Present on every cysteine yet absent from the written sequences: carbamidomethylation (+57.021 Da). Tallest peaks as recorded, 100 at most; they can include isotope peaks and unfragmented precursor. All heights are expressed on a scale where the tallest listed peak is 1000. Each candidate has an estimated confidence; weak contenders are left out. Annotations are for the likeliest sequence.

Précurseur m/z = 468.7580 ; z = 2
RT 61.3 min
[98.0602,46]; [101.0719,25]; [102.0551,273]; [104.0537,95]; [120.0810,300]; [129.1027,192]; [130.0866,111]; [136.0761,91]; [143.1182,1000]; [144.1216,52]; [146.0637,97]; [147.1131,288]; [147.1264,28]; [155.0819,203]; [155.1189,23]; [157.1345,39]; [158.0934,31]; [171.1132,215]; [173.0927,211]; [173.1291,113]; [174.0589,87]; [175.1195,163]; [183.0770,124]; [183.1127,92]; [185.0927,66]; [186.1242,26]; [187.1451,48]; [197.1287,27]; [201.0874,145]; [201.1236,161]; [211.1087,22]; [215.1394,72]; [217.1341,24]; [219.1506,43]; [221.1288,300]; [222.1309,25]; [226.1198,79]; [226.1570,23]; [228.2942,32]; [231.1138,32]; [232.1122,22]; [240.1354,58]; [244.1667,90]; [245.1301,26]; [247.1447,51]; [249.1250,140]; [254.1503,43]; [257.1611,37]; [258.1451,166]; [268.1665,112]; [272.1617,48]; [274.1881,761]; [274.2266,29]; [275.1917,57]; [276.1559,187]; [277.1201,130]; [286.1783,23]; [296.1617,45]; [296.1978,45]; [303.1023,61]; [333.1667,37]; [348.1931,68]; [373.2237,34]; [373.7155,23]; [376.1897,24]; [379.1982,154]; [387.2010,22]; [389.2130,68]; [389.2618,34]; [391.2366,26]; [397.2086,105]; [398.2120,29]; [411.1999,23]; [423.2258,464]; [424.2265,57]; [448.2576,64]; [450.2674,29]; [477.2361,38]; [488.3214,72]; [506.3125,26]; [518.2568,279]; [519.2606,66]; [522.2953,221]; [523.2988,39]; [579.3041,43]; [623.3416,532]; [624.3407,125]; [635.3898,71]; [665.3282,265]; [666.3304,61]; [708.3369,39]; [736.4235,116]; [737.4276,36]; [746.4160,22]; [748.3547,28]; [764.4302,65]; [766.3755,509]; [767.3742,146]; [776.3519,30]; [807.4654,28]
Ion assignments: y1 at 147.1131, y2 at 276.1559, y3 at 423.2258, y4 at 522.2953, y5 at 623.3416, y6 at 736.4235, y7 at 807.4654, b2 at 201.0874, y1-H2O at 129.1027, y1-NH3 at 130.0866, y2-H2O at 258.1451, b2-H2O at 183.0770, b3-H2O at 296.1617, b4-H2O at 397.2086, a1 at 102.0551, a2 at 173.0927, a3 at 286.1783, int(TVF) at 348.1931, int(VFE) at 376.1897, int(TVFE) at 477.2361, immonium F at 120.0810, b4-H2O isotope at 398.2120, y3 isotope at 424.2265, y4 isotope at 523.2988, y5 isotope at 624.3407, y6 isotope at 737.4276
Shortlist:
1) EAITVFEK: 99%
Error: +5.4 ppm
Bonds covered: 7 of 7
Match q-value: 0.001
From protein: Uncharacterized protein (101739385, A0A8R2DKW3)
Protein positions: 181-188
Taxon: Bombyx mori
Observed mass: 935.501 Da
Order not fixed by the main ion series: none

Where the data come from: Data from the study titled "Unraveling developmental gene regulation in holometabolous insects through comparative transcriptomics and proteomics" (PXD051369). This one is from Bombyx mori. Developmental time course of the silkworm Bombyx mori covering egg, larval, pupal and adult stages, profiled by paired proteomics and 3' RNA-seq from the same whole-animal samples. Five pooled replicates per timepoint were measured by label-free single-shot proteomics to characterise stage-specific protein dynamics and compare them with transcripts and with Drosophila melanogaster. Conditions of this sample: material: whole animal; time: pupa, day 3 post-pupation; stage: pupa. Digestion was done with trypsin. Spectra were acquired by HCD fragmentation; the instrument was Orbitrap Exploris 480.